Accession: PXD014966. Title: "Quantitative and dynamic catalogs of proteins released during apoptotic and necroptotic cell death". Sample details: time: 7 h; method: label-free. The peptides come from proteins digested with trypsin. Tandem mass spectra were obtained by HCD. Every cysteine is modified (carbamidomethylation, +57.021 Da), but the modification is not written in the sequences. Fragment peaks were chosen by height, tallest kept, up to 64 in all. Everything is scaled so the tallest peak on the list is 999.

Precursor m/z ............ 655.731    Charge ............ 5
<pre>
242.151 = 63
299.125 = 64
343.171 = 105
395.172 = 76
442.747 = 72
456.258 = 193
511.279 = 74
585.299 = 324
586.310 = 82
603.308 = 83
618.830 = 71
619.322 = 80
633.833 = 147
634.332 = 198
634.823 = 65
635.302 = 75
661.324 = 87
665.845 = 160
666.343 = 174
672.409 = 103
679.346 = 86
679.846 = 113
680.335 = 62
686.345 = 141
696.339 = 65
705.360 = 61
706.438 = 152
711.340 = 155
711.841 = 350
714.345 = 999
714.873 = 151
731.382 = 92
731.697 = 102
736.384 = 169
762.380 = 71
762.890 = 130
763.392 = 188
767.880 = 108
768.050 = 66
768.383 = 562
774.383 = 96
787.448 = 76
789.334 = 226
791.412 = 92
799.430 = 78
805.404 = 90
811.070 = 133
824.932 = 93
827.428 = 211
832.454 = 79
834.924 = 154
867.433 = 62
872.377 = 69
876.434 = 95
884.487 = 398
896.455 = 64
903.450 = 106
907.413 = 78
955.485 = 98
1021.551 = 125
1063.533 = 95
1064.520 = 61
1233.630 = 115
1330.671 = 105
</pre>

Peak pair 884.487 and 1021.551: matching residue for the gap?
It works out to 137.064, which fits histidine (H) (residue mass 137.059).

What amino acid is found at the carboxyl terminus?
R, arginine.

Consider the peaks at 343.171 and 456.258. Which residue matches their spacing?
They sit 113.087 apart, and that matches leucine or isoleucine (L/I) (residue mass 113.084).

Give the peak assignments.
672.409 is y6+; 884.487 is y8+; 442.747 is y8++; 1021.551 is y9+; 511.279 is y9++; 1233.630 is y11+; 1330.671 is y12+; 665.845 is y12++; 762.890 is y14++; 791.412 is y15++; 834.924 is y16++; 903.450 is y17++; 731.382 is y20+++; 343.171 is b3+; 456.258 is b4+; 585.299 is b5+; 714.345 is b6+; 827.428 is b7+; 955.485 is b8+; 705.360 is y13-H2O++; 696.339 is b6-H2O+; 867.433 is b15-NH3++; 686.345 is a6+; 799.430 is a7+; 242.151 is LQ internal; 666.343 is y12++ isotope; 763.392 is y14++ isotope

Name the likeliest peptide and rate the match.
RGEIEELQQCLLHSGPPPPDHPDAAEILR (confident, 99%)

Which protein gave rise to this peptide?
CAP-Gly domain-containing linker protein 2 (CLIP2, Q9UDT6), residues 516 to 544.

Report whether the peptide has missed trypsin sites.
missed=1; after R1.

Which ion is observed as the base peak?
The peak at m/z 714.345 belongs to b6+, i.e. the first 6 residues (RGEIEE), charge 1+.

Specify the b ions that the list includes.
b3, b4, b5, b6, b7 and b8.